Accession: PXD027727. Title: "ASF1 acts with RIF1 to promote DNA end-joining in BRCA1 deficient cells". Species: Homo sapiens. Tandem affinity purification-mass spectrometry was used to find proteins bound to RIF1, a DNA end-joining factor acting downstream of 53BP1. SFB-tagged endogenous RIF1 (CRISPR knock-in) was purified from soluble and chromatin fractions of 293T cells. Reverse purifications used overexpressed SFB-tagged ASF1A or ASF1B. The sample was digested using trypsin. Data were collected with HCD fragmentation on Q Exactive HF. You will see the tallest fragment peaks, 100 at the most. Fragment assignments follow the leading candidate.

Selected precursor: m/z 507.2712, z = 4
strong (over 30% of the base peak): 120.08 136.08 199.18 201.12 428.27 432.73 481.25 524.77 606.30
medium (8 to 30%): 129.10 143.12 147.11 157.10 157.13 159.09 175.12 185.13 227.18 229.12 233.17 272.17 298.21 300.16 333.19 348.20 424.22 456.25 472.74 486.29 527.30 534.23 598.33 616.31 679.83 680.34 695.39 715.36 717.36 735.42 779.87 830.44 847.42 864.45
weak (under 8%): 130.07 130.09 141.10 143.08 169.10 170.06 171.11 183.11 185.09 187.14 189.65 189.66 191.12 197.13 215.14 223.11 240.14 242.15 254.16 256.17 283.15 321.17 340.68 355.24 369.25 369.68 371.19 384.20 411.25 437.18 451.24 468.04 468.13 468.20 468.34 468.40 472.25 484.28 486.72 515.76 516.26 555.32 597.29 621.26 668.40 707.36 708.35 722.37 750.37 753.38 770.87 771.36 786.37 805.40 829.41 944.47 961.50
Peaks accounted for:
175.12  y1
272.17  y2
428.27  y3
340.68  y5^2
384.20  y6^2
864.45  y7
432.73  y7^2
961.50  y8
481.25  y8^2
321.17  y8^3
524.77  y9^2
606.30  y10^2
679.83  y11^2
715.36  y12^2
779.87  y13^2
829.41  y14^2
227.18  b2
298.21  b3
369.25  b4
668.40  b7
254.16  y2-H2O
411.25  y3-NH3
750.37  y6-NH3
847.42  y7-NH3
424.22  y7-NH3^2
944.47  y8-NH3
472.25  y8-H2O^2
472.74  y8-NH3^2
515.76  y9-H2O^2
516.26  y9-NH3^2
597.29  y10-H2O^2
770.87  y13-H2O^2
771.36  y13-NH3^2
199.18  a2
143.08  int AA
143.12  int AV-CO
157.10  int SP-CO
157.13  int LA-CO
171.11  int AV
185.09  int SP
185.13  int LA
201.12  int VE-CO
229.12  int VE
242.15  int AAV
256.17  int LAA
300.16  int AVE
355.24  int LAAV
371.19  int AAVE
437.18  int PSHD
534.23  int PPSHD
120.08  immonium F
136.08  immonium Y
680.34  y11^2 iso1
Match: LLAAVEAFYSPPSHDRPR (99%)
Modifications: none | Calculated monoisotopic mass: 2025.0432 Da | Precursor mass error: +6.2 ppm | Cleavages seen: 15 of 17 | Protein match: Calcium homeostasis endoplasmic reticulum protein (CHERP, Q8IWX8) | Position in protein: 686-703 | Measured neutral mass: 2025.056 Da